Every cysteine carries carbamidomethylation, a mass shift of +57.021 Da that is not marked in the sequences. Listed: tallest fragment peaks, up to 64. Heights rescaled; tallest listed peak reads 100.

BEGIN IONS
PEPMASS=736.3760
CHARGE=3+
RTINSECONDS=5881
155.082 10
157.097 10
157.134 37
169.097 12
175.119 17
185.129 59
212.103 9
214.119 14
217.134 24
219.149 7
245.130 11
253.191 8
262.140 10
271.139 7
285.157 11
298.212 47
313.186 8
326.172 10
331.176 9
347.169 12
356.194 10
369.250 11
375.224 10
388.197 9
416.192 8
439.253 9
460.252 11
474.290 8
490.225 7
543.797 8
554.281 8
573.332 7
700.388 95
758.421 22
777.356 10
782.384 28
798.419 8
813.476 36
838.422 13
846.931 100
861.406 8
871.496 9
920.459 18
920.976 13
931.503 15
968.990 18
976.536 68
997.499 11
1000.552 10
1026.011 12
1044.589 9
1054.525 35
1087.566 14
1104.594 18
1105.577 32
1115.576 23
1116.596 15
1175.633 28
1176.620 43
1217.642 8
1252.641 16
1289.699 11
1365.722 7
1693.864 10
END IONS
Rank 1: VGGGPFPTELHDEIGQLIGDR (very strong, 99%)
Backbone bonds with an ion: 17 of 20 | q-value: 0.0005 | Neutral mass: 2206.106 Da
Marked peaks: b2 at 157.097; y1 at 175.119; int GGP at 212.103; b3 at 214.119; b4 at 271.139; y3 at 347.169; y4 at 460.252; y5 at 573.332; y7 at 758.421; y14^2 at 798.419; y15-NH3^2 at 838.422; y15^2 at 846.931; y8 at 871.496; y16^2 at 920.459; y17^2 at 968.990; y18^2 at 997.499; y9 at 1000.552; y19^2 at 1026.011; y20^2 at 1054.525; y10 at 1115.576; y11 at 1252.641; y12 at 1365.722

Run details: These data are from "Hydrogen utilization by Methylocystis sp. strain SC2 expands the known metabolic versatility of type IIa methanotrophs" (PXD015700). The sample was prepared from Methylocystis hydrogenophila. The sample: strain: SC2; material: cells. Digestion: trypsin. The peptides were measured on Q Exactive.